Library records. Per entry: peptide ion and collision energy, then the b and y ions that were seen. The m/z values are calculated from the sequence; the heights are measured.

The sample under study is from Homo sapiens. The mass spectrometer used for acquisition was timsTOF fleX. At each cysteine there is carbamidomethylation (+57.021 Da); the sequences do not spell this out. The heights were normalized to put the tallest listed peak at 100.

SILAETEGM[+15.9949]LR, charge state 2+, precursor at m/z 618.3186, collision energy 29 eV
621.3025 100 y5
722.3502 30 y6
744.3774 30 b7
851.3928 65 y7
922.4299 41 y8
1035.5139 34 y9
1148.5980 7 y10

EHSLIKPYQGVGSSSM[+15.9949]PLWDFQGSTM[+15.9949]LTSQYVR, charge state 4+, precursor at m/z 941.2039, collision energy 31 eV
274.1874 62 y2
437.2507 22 y3
626.8379 71 b11^2
629.8085 84 y11^2
652.3413 33 y5
753.3890 100 y6
767.3719 59 y13^2
859.4143 47 b16^2
866.4730 21 y7
1013.5084 25 y8
1057.5225 24 b19^2
1115.0359 49 b20^2
1258.6096 53 y11

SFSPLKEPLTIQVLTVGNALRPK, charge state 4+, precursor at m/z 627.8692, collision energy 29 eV
513.3508 83 y4
534.8298 89 y10^2
704.9354 100 y13^2
755.4523 95 y7
755.4592 94 y14^2
854.5207 69 y8
955.5684 31 y9
1068.6525 61 y10
1100.5986 78 b10
1167.7208 56 y11
1213.6827 34 b11

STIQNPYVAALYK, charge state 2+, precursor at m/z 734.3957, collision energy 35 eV
310.1761 29 y2
423.2602 100 y3
430.2296 72 b4
494.2973 62 y4
544.2725 59 b5
565.3344 36 y5
664.4028 100 y6
827.4662 58 y7
903.4570 70 b8
924.5189 94 y8
1038.5619 75 y9
1158.6154 58 b11
1166.6205 68 y10
1321.6787 13 b12

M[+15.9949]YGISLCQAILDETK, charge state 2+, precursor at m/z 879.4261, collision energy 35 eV
248.1605 61 y2
311.1060 53 b2
368.1275 49 b3
377.2031 33 y3
481.2115 100 b4
492.2300 62 y4
568.2436 56 b5
605.3141 52 y5
681.3276 66 b6
718.3981 72 y6
789.4352 26 y7
841.3583 53 b7
917.4938 9 y8
1040.4540 55 b9
1077.5245 31 y9
1153.5381 29 b10
1266.6221 68 b11
1277.6406 40 y11
1447.7461 23 y13